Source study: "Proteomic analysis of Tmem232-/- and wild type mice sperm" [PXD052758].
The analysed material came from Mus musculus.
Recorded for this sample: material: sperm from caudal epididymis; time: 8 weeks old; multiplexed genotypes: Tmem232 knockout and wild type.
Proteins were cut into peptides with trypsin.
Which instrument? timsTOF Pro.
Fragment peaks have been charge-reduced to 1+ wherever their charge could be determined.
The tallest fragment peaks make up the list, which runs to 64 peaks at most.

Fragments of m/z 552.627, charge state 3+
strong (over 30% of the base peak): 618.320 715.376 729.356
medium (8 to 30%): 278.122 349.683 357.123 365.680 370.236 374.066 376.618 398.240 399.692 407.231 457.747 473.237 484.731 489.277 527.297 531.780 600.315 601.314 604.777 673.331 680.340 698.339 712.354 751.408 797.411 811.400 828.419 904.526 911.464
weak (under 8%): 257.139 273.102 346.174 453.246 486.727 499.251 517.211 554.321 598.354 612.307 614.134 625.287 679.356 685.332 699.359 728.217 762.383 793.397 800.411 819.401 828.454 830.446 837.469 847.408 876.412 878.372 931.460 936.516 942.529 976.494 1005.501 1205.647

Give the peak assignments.
489.277 = y4+, 618.320 = y5+ +E, 715.376 = y6+ +P, 828.454 = y7+ +L, 453.246 = b4+, 600.315 = b5+ +F, 729.356 = b6+ +E, 828.419 = b7+ +V, 698.339 = y6-NH3+, 349.683 = y6-NH3++, 751.408 = y13-NH3++

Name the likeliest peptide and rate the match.
HTTIFEVLPEKADR (confidence 0.99)

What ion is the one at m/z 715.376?
The peak at m/z 715.376 comes from y6+, that is, the last 6 residues (PEKADR), charge 1+.

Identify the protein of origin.
Serotransferrin (Tf, Q921I1), residues 226 to 239 (other genes whose proteins hold it: 1).

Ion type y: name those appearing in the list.
y4, y5, y6 and y7.